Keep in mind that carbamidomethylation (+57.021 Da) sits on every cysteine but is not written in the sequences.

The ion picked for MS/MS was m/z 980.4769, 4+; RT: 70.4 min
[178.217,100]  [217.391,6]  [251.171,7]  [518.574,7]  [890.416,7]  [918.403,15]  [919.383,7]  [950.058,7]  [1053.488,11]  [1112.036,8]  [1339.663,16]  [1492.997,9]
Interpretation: NPSTNFQEPVQPLTQQQVAQM(+15.99)QLK(+114.04)YYNSDVHR
Certainty: 60%
Lower-ranked matches: something unlisted (prob. 40%)
Fragment matches: 890.416 is y7 | 918.403 is b8 | 1053.488 is y8

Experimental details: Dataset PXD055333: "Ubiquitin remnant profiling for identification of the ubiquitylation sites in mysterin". Organism of origin: Homo sapiens. Sample conditions: strain: HEK293T; material: cells; genotype: mysterin RING finger and ATPase mutant (H4014N/K2426A/K2775A) overexpression; extract: K-ε-GG ubiquitin remnant peptide enrichment. Proteolysis was carried out with trypsin. Fragment spectra were generated by HCD and measured on Orbitrap Fusion Lumos.